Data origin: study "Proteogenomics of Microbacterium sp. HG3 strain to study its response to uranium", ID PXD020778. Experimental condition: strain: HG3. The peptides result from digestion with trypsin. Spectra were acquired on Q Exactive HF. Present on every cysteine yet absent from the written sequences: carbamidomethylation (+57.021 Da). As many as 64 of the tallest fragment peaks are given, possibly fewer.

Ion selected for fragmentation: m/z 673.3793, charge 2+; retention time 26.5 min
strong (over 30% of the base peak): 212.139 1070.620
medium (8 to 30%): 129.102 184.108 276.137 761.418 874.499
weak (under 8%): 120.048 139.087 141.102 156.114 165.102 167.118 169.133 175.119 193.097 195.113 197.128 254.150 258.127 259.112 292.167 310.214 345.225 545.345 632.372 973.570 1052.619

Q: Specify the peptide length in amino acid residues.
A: Peptide length = 12 residues.

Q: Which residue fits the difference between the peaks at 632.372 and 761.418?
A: The spacing comes out at 129.046. That corresponds to glutamate (E), residue mass 129.043.

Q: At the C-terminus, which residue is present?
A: R (arginine).

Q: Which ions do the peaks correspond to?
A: y1 = 175.119 | y3 = 345.225 | y5 = 545.345 | y6 = 632.372 | y7 = 761.418 | y8 = 874.499 | y9 = 973.570 | y10 = 1070.620 | b2 = 276.137 | y10-H2O = 1052.619 | b2-CH4SO = 212.139 | b2-H2O = 258.127 | b2-NH3 = 259.112 | a1 = 120.048 | internal-PV-CO = 169.133 | internal-PV = 197.128 | internal-PVI = 310.214

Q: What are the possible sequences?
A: M[Oxidation]KPVIESTVGIR (99%)

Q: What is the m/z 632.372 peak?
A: m/z 632.372: y6, the last 6 residues (STVGIR), charge 1+.

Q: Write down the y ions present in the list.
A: y1, y3, y5, y6, y7, y8, y9 and y10.

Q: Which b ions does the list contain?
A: b2.